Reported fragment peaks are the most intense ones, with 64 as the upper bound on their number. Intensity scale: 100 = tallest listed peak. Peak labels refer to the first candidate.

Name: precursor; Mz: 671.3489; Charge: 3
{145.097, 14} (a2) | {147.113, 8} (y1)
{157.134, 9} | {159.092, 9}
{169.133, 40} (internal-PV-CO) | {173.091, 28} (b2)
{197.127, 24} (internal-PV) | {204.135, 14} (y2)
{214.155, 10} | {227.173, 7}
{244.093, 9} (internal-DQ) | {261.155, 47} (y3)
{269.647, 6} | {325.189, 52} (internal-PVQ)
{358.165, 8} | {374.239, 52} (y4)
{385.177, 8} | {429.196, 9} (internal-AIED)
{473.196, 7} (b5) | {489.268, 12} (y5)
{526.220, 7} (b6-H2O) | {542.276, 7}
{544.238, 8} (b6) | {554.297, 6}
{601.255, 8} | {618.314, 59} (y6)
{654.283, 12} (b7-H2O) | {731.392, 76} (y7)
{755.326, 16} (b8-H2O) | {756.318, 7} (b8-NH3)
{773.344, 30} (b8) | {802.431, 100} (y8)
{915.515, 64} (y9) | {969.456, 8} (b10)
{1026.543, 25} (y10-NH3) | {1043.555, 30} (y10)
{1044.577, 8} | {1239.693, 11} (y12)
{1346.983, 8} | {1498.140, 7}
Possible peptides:
1) TADQGAQTPVQLAIEDIGGK 99%
Mods: none | Error: +1.3 ppm | Intensity explained: 88% | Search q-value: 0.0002

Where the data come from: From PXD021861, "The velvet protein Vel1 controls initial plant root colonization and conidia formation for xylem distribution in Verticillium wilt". Taxon: Verticillium dahliae JR2. The sample: strain: JR2; material: mycelium; medium: potato dextrose medium; time: 72 h growth; extract: GFP-Trap affinity pull-down. The proteins underwent trypsin digestion. Source instrument: Q Exactive HF. Fragments with a clear isotope pattern were recalculated as singly charged ions.